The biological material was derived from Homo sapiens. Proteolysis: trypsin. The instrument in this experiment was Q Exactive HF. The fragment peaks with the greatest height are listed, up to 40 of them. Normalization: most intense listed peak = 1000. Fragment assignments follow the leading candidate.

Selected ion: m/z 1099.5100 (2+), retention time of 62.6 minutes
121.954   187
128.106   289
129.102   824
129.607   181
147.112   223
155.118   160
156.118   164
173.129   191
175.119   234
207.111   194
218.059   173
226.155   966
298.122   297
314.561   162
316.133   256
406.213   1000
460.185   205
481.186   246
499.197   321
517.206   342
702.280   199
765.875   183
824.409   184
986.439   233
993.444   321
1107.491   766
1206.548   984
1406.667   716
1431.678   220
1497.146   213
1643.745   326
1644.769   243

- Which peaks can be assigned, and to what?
    147.112 y1
  406.213 y3
  993.444 y8
  1107.491 y9
  1206.548 y10
  1406.667 y12
  316.133 b2
  460.185 b4
  517.206 b5
  129.102 y1-H2O
  298.122 b2-H2O
  499.197 b5-H2O
  128.106 a1
  218.059 C[Carbamidomethyl]G internal

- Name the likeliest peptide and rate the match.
  [Acetyl]-LC[Carbamidomethyl]GSGFQSIVNGC[Carbamidomethyl]QEIC[Carbamidomethyl]VK, probability 90%

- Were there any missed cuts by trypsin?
  No site was missed.

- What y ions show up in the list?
  y1, y3, y8, y9, y10 and y12.

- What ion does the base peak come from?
  Peak m/z 406.213 -> y3: the last 3 residues (CVK), charge 1+.